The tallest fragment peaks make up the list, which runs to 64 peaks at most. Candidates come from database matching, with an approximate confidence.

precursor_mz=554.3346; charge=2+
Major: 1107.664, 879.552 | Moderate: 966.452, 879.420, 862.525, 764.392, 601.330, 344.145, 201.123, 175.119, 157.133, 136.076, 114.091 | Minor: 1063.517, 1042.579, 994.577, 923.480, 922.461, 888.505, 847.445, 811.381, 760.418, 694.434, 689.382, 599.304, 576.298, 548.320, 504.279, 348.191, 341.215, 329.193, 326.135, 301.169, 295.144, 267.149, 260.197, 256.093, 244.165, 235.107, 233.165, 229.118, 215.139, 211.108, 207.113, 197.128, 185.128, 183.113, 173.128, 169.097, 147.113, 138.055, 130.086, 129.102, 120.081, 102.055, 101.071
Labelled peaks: y1 +R (175.119); y3 +PG (329.193); y8 (879.552); y9 +D (994.577); b2 +ID (229.118); y6-NH3 (694.434); y8-NH3 (862.525); b2-H2O (211.108); a2 (201.123); precursor (1107.664)
Proposed sequence: IDPALLRPGR - 0.55 or LDPALLRPGR - 0.35
Leucine and isoleucine cannot be told apart here.
Precursor neutral mass: 1106.655 Da

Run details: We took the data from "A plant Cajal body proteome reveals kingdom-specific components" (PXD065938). The sample comes from Nicotiana benthamiana. Experimental condition: material: leaf nuclear fractions and isolated Cajal bodies; extract: fluorescence-activated sorted nuclei and particles, crosslink reversed; method: label-free, Orbitrap Exploris 480, top20 HCD; pooled peak list. Protein cleavage by trypsin. Note that fragments of known charge are reported as if singly charged.